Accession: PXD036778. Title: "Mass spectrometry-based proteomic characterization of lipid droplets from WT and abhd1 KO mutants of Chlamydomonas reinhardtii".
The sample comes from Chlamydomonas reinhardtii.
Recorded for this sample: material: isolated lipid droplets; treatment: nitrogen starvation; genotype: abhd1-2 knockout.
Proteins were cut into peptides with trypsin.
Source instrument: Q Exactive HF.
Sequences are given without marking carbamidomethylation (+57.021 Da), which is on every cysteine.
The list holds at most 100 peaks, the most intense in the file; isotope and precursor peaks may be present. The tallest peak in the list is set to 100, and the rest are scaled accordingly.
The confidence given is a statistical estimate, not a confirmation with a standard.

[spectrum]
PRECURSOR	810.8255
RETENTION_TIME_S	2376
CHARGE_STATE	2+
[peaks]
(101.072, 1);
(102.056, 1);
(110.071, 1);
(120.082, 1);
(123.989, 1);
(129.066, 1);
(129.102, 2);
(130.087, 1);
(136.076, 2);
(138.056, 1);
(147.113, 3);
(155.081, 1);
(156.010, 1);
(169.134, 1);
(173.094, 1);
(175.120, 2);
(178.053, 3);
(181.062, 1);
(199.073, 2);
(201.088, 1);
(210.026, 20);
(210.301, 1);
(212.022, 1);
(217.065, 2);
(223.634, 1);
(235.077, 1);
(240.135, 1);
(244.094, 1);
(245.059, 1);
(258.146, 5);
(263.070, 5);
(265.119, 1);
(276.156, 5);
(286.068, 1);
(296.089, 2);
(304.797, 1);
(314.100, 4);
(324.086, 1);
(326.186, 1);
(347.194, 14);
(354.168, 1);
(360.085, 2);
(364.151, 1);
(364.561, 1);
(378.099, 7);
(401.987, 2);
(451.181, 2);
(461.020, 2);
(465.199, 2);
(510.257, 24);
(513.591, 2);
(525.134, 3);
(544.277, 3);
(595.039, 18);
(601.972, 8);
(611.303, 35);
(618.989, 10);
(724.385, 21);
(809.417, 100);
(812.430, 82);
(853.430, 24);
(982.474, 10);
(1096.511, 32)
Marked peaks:
147.113 y1
276.156 y2
347.194 y3
510.257 y4
611.303 y5
724.385 y6
853.430 y7
982.474 y8
1096.511 y9
263.070 b2
378.099 b3
525.134 b4
129.102 y1-H2O
130.087 y1-NH3
258.146 y2-H2O
199.073 b2-CH4SO
245.059 b2-H2O
314.100 b3-CH4SO
360.085 b3-H2O
235.077 a2
173.094 int(AE-CO)
201.088 int(AE)
244.094 int(NE)
265.119 int(TY)
364.151 int(YAE)
465.199 int(TYAE)
102.056 imm(E)
136.076 imm(Y)
Best match: M(+15.99)DDM(+15.99)NEELTYAEK (very strong)
Modifications: oxidation on M1 and oxidation on M4
Theoretical neutral mass: 1619.6331 Da
Species: Chlamydomonas reinhardtii
Measured neutral mass: 1619.636 Da